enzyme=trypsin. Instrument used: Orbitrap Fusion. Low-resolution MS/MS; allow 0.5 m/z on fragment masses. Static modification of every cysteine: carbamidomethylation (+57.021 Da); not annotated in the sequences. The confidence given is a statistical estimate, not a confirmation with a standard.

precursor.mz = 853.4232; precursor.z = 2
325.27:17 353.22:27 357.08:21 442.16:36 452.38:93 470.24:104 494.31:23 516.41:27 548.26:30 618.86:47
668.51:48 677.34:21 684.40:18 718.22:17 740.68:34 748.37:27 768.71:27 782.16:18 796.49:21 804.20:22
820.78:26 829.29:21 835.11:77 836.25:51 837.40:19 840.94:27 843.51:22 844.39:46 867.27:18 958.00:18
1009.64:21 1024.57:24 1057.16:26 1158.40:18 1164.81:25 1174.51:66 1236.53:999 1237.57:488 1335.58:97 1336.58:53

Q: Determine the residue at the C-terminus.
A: Arginine [R].

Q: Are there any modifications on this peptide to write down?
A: Negative.

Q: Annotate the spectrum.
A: 548.26: y5 | 677.34: y6 | 748.37: y7 | 1024.57: y9 | 1236.53: y11 | 618.86: y11^2 | 1335.58: y12 | 668.51: y12^2 | 470.24: b5 | 829.29: b8 | 353.22: b4-H2O | 452.38: b5-H2O | 844.39: precursor-H2O^2 | 1237.57: y11+i | 1336.58: y12+i

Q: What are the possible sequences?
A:
1. LGTVVPDFEAESTQGR [high, 99%]